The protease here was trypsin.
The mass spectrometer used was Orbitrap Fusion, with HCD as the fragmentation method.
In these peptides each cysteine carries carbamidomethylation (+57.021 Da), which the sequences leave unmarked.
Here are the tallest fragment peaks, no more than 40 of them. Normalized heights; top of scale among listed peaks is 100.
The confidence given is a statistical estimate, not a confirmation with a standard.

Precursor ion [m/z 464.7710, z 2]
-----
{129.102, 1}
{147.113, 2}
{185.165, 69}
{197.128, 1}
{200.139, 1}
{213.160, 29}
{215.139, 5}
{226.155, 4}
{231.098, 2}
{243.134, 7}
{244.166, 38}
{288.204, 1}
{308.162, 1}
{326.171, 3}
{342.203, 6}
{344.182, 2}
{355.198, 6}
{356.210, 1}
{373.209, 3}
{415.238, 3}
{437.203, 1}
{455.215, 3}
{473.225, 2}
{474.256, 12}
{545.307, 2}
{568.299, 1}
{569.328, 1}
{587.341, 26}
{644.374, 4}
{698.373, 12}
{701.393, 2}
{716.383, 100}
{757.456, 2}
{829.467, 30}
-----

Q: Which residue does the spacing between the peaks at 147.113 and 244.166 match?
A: Gap of 97.053 observed, consistent with residue mass 97.053 for proline (P).

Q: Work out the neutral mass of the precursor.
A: The m/z less the proton mass (1.00728), all multiplied by 2, is 927.527 Da.

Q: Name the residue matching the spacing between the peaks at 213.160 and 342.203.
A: Between the peaks lies a gap of 129.043, matching glutamate (E), for which the residue mass is 129.043.

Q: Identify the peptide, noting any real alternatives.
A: VLELTEPK [almost certain, 99%]

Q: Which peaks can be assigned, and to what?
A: y1 = 147.11 | y2 = 244.17 | y3 = 373.21 | y4 = 474.26 | y5 = 587.34 | y6 = 716.38 | y7 = 829.47 | y7++ = 415.24 | b2 = 213.16 | b3 = 342.20 | y1-H2O = 129.10 | y2-H2O = 226.16 | y3-H2O = 355.20 | y5-H2O = 569.33 | y6-H2O = 698.37 | a2 = 185.17 | internal LT-H2O = 197.13 | internal LT = 215.14 | internal TE = 231.10 | internal LE = 243.13 | internal ELT-H2O = 326.17 | internal ELT = 344.18 | internal ELTE = 473.23

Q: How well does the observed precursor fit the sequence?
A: The error is -0.3 ppm, given a calculated m/z of 464.7711.

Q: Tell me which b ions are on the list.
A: b2 and b3.